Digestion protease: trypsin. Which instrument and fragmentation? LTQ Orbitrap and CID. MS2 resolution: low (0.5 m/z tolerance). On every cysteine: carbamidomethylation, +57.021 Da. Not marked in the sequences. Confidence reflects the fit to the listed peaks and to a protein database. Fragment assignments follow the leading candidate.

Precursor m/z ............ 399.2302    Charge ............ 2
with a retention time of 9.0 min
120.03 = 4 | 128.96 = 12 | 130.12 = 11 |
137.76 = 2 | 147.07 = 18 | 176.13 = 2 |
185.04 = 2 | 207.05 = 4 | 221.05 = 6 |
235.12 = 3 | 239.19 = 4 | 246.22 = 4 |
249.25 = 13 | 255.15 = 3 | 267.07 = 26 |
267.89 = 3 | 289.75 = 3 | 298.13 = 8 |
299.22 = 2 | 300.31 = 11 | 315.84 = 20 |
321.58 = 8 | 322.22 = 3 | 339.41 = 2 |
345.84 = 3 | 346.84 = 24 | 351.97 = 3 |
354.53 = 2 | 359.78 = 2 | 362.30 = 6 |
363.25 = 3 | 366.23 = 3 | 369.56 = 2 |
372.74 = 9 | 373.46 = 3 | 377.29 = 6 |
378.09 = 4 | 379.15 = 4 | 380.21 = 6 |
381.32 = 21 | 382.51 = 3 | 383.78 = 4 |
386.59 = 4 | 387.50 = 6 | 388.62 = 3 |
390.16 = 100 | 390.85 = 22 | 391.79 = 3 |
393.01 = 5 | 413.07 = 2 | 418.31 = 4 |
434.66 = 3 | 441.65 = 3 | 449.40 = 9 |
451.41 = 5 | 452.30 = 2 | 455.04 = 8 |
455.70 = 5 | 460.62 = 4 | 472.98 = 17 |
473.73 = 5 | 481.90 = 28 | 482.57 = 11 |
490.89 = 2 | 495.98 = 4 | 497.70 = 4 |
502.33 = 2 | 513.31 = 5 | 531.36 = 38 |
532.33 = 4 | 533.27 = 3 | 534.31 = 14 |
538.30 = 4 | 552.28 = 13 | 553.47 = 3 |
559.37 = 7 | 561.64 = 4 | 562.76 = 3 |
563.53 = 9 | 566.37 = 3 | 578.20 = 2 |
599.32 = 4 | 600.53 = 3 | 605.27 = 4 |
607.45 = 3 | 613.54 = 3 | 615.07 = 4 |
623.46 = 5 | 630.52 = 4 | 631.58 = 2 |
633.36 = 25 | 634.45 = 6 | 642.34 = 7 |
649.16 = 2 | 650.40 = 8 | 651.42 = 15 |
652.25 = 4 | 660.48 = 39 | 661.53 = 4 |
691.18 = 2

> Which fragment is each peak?
147.07	y1
246.22	y2
267.07	b2
380.21	b3
390.16	precursor-H2O 2+
418.31	y4
513.31	y5-H2O
531.36	y5
532.33	y5 isotope
534.31	b5-H2O
552.28	b5
553.47	b5 isotope
633.36	b6-H2O
634.45	b6-H2O isotope
642.34	y6-H2O
651.42	b6
652.25	b6 isotope
660.48	y6
661.53	y6 isotope

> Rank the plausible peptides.
HELATVK
How sure: very high, 99%
Other contenders: none close

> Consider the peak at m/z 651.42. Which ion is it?
The signal at m/z 651.42 corresponds to b6, namely the first 6 residues (HELATV), charge 1+.

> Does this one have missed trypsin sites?
No.